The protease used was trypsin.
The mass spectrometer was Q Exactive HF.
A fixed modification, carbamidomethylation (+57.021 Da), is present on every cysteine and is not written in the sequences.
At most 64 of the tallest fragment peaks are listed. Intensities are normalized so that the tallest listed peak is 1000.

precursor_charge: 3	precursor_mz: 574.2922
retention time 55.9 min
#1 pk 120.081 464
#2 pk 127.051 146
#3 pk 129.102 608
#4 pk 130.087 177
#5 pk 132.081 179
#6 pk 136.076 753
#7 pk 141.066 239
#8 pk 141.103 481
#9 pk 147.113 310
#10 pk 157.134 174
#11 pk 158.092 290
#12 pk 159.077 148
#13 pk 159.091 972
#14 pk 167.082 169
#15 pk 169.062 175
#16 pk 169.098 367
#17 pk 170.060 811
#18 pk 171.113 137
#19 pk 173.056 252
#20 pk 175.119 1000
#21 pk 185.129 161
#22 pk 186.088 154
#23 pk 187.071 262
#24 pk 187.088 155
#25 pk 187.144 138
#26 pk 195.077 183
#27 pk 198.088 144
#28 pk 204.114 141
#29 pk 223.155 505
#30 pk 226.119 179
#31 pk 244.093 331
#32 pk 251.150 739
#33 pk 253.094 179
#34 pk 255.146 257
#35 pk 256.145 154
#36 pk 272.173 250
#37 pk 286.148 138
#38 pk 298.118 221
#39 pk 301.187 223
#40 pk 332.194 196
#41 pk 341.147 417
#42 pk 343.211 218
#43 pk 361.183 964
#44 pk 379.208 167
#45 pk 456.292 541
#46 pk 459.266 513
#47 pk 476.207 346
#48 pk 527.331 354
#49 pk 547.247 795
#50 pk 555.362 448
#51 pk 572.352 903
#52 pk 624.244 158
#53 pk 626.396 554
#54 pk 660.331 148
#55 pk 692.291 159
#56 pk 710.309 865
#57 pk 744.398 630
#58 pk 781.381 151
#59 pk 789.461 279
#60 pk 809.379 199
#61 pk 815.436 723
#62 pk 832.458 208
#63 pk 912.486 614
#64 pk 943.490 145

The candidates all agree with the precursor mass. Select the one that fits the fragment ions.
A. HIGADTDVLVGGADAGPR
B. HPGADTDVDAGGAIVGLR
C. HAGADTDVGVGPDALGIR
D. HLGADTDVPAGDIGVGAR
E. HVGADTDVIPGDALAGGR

HLGADTDVPAGDIGVGAR, listed as D.

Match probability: 99%
Explained peaks: 158.09 [y_1-NH3] | 175.12 [y_1] | 223.16 [a_2] | 226.12 [int PAG] | 244.09 [int GAD] | 251.15 [b_2] | 286.15 [y_3-NH3] | 341.15 [int PAGD] | 379.21 [b_4] | 459.27 [y_5] | 572.35 [y_6] | 710.31 [b_7] | 744.40 [y_8] | 781.38 [a_8] | 809.38 [b_8] | 815.44 [y_9] | 912.49 [y_10]